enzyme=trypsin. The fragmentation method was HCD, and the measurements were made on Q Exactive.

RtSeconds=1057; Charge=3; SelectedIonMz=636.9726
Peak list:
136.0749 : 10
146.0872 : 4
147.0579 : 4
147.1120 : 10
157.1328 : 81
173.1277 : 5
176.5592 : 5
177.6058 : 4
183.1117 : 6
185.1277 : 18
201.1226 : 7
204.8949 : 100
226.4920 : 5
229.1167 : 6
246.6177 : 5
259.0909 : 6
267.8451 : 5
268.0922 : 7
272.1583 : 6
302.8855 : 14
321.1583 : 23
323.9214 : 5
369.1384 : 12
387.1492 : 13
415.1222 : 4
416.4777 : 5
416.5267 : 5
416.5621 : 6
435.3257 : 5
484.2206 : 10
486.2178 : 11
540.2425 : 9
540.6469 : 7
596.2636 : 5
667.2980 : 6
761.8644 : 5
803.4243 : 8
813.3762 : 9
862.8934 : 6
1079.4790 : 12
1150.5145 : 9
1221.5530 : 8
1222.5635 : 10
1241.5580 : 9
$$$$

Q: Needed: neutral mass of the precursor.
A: That works out to 1907.896 Da: (m/z − 1.00728) × 3.

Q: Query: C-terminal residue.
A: K = lysine.

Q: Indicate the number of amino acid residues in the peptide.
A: It contains 17 residues.

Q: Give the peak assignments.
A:
* 147.1120 = y(1)+ +K
* 321.1583 = y(2)+ +C(pam)
* 484.2206 = y(3)+ +Y
* 813.3762 = y(6)+ +SEI
* 1079.4790 = y(8)+ +HE
* 540.2425 = y(8)++
* 1150.5145 = y(9)+ +A
* 1221.5530 = y(10)+ +A
* 761.8644 = y(13)++ +TTV
* 862.8934 = y(15)++ +DS
* 185.1277 = b(2)+ +AL
* 157.1328 = a(2)+
* 272.1583 = a(3)+
* 173.1277 = int. TV-CO
* 183.1117 = int. TV-H2O
* 201.1226 = int. TV
* 229.1167 = int. LD
* 136.0749 = immonium Y
* 1222.5635 = y(10)+ isotope

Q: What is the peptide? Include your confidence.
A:
  ALDSTTVAAHESEIYC(pam)K (fairly confident)

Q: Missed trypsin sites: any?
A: There are none.